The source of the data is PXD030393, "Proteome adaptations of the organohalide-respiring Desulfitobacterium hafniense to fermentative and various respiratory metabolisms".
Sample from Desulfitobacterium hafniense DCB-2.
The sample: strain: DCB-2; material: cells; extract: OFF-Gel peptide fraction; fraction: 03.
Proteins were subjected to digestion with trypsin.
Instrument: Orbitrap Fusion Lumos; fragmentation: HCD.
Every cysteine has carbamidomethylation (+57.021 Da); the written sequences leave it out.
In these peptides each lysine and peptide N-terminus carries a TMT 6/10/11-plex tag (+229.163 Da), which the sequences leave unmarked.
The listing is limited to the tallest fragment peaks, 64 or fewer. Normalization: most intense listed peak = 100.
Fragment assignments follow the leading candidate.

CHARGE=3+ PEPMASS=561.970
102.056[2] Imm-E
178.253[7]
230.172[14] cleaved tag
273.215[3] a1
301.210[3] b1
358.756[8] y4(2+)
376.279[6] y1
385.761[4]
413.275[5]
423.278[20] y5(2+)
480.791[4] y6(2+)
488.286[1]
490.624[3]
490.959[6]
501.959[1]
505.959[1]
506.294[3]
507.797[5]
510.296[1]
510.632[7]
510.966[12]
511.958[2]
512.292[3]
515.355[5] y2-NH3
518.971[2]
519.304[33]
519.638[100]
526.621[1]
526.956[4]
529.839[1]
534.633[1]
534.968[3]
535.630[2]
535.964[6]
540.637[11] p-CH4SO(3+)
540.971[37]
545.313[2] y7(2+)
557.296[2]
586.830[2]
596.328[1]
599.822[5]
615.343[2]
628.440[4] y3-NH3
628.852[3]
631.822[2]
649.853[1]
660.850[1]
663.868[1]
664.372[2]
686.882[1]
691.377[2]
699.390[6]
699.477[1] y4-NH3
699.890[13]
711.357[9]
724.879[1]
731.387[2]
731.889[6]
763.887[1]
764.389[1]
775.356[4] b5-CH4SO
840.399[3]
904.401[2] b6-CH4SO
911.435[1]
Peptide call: AM[+15.9949]M[+15.9949]EDEALRK
ID confidence: 90%
Modified residues: oxidation on M2 and oxidation on M3 | Calculated mass: 1682.8737 Da | Bonds covered: 6 of 9 | Protein's organism: Desulfitobacterium hafniense | Order not fixed by the main ion series: A7-R9